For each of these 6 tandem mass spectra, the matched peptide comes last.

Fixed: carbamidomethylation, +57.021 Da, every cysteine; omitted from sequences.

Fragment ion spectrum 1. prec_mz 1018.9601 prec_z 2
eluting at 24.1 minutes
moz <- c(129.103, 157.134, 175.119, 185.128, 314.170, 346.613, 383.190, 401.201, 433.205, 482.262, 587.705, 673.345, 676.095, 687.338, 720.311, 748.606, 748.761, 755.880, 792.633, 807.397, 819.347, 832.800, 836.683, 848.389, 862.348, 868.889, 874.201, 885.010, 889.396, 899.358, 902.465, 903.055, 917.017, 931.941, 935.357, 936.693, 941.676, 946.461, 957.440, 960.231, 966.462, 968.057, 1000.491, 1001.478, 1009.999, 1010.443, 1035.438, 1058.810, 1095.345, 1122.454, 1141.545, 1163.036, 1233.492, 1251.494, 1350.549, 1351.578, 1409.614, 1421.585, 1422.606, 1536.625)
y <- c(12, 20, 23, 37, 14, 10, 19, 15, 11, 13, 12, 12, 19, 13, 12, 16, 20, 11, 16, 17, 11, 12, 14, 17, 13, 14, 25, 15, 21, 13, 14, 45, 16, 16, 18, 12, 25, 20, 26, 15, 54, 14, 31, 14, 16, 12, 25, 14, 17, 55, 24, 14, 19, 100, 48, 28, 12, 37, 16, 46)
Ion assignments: 175.119 -> y1 +R, 433.205 -> y3 +EE, 819.347 -> y6 +EEQ, 1122.454 -> y9 +STD, 1251.494 -> y10 +E, 1350.549 -> y11 +V, 1421.585 -> y12 +A, 1536.625 -> y13 +D, 185.128 -> b2 +AL, 314.170 -> b3 +E, 401.201 -> b4 +S, 1001.478 -> b10, 1233.492 -> y10-H2O, 383.190 -> b4-H2O, 482.262 -> b5-H2O, 157.134 -> a2
Best hit: ALESVDAVESTDEEQEER via the M+1 peak
Match probability: 90%

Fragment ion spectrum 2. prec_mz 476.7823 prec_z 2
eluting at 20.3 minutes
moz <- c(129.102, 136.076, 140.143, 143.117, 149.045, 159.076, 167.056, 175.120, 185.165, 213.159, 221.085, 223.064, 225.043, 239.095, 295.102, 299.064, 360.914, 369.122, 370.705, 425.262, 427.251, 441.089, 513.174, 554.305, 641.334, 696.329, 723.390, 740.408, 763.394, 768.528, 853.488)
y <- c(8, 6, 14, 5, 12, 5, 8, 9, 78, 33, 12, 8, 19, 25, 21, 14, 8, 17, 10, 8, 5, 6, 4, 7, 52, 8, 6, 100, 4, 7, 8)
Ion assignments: 175.120 -> y1 +R, 425.262 -> y3 +LH, 554.305 -> y4 +Q[Deamidated], 641.334 -> y5 +S, 740.408 -> y6 +V, 370.705 -> y6++, 853.488 -> y7 +I, 427.251 -> y7++, 213.159 -> b2 +VI, 723.390 -> y6-NH3, 185.165 -> a2
Best hit: VIVSQ[Deamidated]LHR
Match probability: 99%

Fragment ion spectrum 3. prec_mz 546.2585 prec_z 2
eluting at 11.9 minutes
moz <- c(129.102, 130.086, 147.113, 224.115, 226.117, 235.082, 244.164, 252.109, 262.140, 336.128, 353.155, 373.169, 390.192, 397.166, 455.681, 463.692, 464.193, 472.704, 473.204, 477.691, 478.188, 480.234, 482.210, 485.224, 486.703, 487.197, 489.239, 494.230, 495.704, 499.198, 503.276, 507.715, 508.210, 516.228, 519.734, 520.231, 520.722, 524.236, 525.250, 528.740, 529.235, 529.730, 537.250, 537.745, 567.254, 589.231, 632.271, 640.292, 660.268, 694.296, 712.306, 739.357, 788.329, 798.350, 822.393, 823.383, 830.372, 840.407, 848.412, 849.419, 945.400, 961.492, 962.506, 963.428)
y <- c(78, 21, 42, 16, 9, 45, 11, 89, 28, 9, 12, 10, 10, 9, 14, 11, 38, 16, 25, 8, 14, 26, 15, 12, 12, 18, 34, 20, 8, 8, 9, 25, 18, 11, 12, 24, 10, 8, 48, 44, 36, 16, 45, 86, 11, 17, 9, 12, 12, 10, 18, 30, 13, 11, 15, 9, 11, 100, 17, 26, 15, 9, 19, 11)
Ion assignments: 147.113 -> y1 +K, 262.140 -> y2 +D, 390.192 -> y3 +Q, 503.276 -> y4 +I, 640.292 -> y5 +D[Cation:Na], 739.357 -> y6 +V, 840.407 -> y7 +T, 489.239 -> y8++ +H, 252.109 -> b2 +NH, 353.155 -> b3 +T, 589.231 -> b5 +VD[Cation:Na], 830.372 -> b7 +IQ, 945.400 -> b8 +D, 473.204 -> b8++, 129.102 -> y1-H2O, 130.086 -> y1-NH3, 373.169 -> y3-NH3, 822.393 -> y7-H2O, 823.383 -> y7-NH3, 480.234 -> y8-H2O++, 235.082 -> b2-NH3, 336.128 -> b3-NH3, 464.193 -> b8-H2O++, 224.115 -> a2, 537.250 -> precursor-H2O++, 537.745 -> precursor-NH3++
Best hit: NHTVDIQDK + a sodium ion in place of a proton (+21.982 Da) (site open)
Match probability: 90%

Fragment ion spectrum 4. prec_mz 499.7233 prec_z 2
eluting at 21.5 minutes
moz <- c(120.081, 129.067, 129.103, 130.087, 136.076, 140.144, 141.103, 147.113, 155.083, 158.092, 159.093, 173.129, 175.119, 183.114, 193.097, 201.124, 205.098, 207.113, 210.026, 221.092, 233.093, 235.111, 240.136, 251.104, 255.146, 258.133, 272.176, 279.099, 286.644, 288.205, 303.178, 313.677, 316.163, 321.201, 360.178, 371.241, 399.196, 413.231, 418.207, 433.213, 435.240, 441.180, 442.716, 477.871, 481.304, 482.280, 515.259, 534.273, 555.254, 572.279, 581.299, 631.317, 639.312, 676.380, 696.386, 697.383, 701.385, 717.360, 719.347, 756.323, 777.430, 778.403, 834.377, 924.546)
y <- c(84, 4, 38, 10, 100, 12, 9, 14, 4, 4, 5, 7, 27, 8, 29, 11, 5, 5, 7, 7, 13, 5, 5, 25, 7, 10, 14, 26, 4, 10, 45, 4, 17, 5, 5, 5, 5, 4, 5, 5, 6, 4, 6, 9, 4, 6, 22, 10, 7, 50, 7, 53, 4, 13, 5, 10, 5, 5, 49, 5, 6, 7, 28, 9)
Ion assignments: 175.119 -> y1 +R, 303.178 -> y2 +Q, 418.207 -> y3 +D, 515.259 -> y4 +P, 258.133 -> y4++, 572.279 -> y5 +G, 286.644 -> y5++, 719.347 -> y6 +F, 360.178 -> y6++, 834.377 -> y7 +D, 279.099 -> b2 +YD, 158.092 -> y1-NH3, 555.254 -> y5-NH3, 251.104 -> a2, 155.083 -> int(GP), 205.098 -> int(FG), 120.081 -> imm(F), 136.076 -> imm(Y)
Best hit: YDFGPDQR via the M+1 peak
Match probability: 99%

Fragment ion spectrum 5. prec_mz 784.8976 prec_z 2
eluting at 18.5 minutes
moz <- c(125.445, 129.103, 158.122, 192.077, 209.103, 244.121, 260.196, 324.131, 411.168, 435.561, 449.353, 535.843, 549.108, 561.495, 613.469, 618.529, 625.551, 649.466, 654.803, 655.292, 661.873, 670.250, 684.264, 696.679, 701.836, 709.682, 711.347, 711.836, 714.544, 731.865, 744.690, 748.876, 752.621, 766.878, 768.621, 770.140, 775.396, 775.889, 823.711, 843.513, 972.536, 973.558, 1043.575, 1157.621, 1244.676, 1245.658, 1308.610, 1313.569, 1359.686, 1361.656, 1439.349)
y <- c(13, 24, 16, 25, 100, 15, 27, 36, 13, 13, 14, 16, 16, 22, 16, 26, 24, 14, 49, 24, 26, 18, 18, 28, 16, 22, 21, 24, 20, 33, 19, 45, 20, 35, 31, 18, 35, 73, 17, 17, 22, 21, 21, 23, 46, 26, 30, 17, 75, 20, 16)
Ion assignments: 260.196 -> y2 +LK, 843.513 -> y7, 972.536 -> y8 +E, 1043.575 -> y9 +A, 1157.621 -> y10 +N, 1244.676 -> y11 +S, 1359.686 -> y12 +D, 748.876 -> y13++ +H, 209.103 -> b2 +AH, 324.131 -> b3 +D, 411.168 -> b4 +S, 1308.610 -> b12, 654.803 -> b12++, 711.347 -> b13++ +L, 129.103 -> y1-H2O, 775.396 -> precursor-H2O++, 775.889 -> precursor-NH3++
Best hit: AHDSNAENLRAELK via the M+1 peak
Match probability: 99%

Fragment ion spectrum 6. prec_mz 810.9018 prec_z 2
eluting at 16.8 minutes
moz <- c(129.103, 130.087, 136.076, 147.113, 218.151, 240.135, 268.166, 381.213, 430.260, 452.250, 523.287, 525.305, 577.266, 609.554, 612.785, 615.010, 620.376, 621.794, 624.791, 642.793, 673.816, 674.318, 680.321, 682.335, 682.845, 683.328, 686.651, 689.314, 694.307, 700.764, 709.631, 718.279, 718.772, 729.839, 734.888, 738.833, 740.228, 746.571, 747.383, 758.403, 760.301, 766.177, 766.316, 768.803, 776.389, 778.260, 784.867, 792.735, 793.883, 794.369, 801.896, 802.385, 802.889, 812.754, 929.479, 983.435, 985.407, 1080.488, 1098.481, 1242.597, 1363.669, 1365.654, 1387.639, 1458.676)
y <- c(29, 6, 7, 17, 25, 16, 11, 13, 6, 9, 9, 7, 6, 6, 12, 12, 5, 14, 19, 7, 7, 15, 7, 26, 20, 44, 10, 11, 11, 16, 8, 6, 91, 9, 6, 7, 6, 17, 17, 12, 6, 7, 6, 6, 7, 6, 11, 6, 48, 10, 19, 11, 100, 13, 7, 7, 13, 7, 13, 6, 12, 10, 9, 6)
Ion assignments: 147.113 -> y1 +K, 218.151 -> y2 +A, 381.213 -> y3 +Y, 452.250 -> y4 +A, 523.287 -> y5 +A, 674.318 -> y6 +E[Cation:Na], 983.435 -> y9 +GHD, 1363.669 -> y13, 682.335 -> y13++, 525.305 -> b5, 129.103 -> y1-H2O, 130.087 -> y1-NH3, 673.816 -> y13-NH3++, 240.135 -> b2-H2O, 620.376 -> b6-H2O, 929.479 -> b9-H2O, 801.896 -> precursor-H2O++, 802.385 -> precursor-NH3++, 268.166 -> int(PAV), 136.076 -> imm(Y)
Best hit: EKPAVLGHDEAAYAK, carrying a sodium ion in place of a proton (+21.982 Da) at an undetermined site
Match probability: 90%

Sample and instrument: Enzyme: trypsin. Instrument = LTQ Orbitrap Elite; fragmentation = HCD.